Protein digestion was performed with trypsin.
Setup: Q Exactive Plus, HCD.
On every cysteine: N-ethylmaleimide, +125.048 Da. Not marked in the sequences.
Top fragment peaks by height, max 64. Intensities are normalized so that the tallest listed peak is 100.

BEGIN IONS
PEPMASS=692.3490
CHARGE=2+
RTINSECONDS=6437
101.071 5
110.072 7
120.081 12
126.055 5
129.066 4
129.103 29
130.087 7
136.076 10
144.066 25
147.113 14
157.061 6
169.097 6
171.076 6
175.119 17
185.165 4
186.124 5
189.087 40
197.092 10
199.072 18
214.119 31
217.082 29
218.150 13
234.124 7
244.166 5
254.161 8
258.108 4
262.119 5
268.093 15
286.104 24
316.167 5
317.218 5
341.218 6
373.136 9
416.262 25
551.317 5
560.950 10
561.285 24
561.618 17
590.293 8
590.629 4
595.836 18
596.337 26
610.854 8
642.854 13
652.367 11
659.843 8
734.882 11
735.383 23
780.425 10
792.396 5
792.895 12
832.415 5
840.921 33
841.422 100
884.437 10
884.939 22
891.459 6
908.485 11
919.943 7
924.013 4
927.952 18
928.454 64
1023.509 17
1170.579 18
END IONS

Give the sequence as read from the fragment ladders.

Precursor m/z = 692.3490, charge = 2+, neutral mass = 1382.683 Da.

With water plus a proton (19.018) as the starting point, the y ladder from the C-terminus reads:
y1 147.113: +128.095 = K
y2 218.150: +71.037 = A
y3 317.218: +99.068 = V
y5 551.317: +234.099 = a gap that could be A + Y, or F + S, or H + P
y6 652.367: +101.050 = T
y7 780.425: +128.058 = Q
y8 908.485: +128.060 = Q
y9 1023.509: +115.024 = D
y10 1170.579: +147.070 = F
Interval from the last y ion to the full peptide (MH+): 213.11 = a gap that could be G + R, or N + V

Result: <213.11>FDQQT<234.099>VAK, incomplete where a mass is shown.

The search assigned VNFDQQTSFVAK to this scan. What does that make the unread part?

Gap 213.11 -> VN (213.111)
Gap 234.099 -> SF (234.100)
Calculated mass 1382.683 Da; observed 1382.683 Da.

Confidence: 0.99
Explained peaks:
immonium Q 101.071
immonium F 120.081
y1-H2O 129.103
y1-NH3 130.087
y1 147.113
a2 186.124
b2-NH3 197.092
b2 214.119
y2 218.150
y3 317.218
y5 551.317
y6 652.367
y7 780.425
y8-NH3 891.459
y8 908.485
y9 1023.509
y10 1170.579